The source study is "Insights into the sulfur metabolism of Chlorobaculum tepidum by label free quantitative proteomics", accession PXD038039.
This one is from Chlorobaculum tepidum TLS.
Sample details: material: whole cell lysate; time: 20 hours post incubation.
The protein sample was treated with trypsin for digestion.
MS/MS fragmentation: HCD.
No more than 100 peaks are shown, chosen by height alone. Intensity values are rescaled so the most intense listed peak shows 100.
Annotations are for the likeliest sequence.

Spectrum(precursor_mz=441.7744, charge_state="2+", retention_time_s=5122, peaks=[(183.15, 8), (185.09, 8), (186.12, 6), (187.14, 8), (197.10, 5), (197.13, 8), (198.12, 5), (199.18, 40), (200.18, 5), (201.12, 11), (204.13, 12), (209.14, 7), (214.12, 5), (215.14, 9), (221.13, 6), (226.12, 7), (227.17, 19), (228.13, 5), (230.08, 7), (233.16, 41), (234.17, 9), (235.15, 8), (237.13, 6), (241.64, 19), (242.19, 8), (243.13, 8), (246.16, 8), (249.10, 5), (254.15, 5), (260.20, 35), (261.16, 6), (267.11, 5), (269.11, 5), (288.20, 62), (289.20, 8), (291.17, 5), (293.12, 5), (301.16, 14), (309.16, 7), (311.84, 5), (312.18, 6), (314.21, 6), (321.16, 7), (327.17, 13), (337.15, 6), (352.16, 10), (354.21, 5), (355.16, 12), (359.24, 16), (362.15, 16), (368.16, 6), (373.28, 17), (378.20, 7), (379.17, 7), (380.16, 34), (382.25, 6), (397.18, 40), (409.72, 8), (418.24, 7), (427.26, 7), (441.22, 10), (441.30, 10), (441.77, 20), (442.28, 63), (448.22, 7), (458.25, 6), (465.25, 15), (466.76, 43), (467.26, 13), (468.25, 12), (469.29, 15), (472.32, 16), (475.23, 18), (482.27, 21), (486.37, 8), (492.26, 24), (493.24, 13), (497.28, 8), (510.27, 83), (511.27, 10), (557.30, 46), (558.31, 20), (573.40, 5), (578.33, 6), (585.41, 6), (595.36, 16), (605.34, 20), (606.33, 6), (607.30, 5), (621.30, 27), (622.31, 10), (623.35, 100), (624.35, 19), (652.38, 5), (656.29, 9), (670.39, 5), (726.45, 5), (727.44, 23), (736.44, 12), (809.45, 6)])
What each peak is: 260.20 = y2 +LK | 373.28 = y3 +L | 486.37 = y4 +I | 397.18 = b4 | 510.27 = b5 +I | 623.35 = b6 +L | 736.44 = b7 +L | 242.19 = y2-H2O | 379.17 = b4-H2O | 380.16 = b4-NH3 | 492.26 = b5-H2O | 493.24 = b5-NH3 | 605.34 = b6-H2O | 482.27 = a5 | 595.36 = a6 | 441.77 = prec++ | 511.27 = b5 isotope | 624.35 = b6 isotope
Candidate: PGQNILLK
Confidence: 60%
Precursor neutral mass: 881.534 Da